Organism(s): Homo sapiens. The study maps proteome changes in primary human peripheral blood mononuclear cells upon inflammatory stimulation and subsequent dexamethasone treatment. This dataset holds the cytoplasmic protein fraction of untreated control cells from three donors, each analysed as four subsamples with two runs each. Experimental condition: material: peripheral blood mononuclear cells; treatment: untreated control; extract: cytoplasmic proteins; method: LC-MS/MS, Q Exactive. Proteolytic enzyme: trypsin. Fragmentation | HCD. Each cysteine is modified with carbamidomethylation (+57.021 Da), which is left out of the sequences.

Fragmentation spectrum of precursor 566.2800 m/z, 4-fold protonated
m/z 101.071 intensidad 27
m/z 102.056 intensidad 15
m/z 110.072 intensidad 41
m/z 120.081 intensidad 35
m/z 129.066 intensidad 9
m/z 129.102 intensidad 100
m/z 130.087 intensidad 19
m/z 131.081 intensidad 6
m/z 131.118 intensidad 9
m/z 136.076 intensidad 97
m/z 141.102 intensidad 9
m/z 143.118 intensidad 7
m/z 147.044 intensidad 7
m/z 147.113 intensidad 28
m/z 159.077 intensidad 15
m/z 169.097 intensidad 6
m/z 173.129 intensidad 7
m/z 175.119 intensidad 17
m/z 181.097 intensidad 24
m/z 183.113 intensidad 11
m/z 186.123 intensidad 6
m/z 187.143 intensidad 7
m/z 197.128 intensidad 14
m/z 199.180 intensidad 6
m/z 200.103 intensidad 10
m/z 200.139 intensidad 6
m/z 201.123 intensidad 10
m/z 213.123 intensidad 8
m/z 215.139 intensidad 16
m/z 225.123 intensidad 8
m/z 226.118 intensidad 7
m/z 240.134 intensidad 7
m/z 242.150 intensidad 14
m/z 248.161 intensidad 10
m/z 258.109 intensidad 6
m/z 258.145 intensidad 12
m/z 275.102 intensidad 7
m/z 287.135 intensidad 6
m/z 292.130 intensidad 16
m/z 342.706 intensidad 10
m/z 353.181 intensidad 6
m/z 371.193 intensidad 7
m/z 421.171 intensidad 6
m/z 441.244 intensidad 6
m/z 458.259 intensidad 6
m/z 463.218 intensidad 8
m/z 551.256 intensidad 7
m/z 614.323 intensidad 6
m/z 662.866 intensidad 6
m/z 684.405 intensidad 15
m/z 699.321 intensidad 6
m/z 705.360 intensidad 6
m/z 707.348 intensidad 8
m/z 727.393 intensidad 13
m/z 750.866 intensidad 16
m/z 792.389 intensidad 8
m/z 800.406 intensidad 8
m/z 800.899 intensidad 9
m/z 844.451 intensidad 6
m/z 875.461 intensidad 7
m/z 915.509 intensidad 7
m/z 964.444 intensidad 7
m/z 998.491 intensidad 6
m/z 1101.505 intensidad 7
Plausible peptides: {"YQELQVSAQLHGDRMQETK isolated at M+1": "90%"}
PTMs: none | Elemental formula: C95H153N29O33S | Calculated monoisotopic mass: 2260.0906 Da | Intensity explained: 55% | Protein: Keratin, type II cytoskeletal 78 (KRT78, Q8N1N4) | Protein positions: 308-326 | Measured neutral mass: 2261.091 Da (M+1 peak) | Order not fixed by the main ion series: Y1-Q2, L4-Q5, A8-L10, G12-D13, R14-E17
Fragment assignments:
  147.113 y1
  248.161 y2
  792.389 y6
  964.444 y8
  1101.505 y9
  551.256 y9++
  707.348 y12++
  750.866 y13++
  800.406 y14++
  614.323 y16+++
  292.130 b2
  421.171 b3
  129.102 y1-H2O
  130.087 y1-NH3
  275.102 b2-NH3
  240.134 internal VSA-H2O
  258.145 internal VSA
  287.135 internal SAQ
  353.181 internal QEL-H2O
  371.193 internal QEL
  101.071 Imm-Q
  102.056 Imm-E
  110.072 Imm-H
  136.076 Imm-Y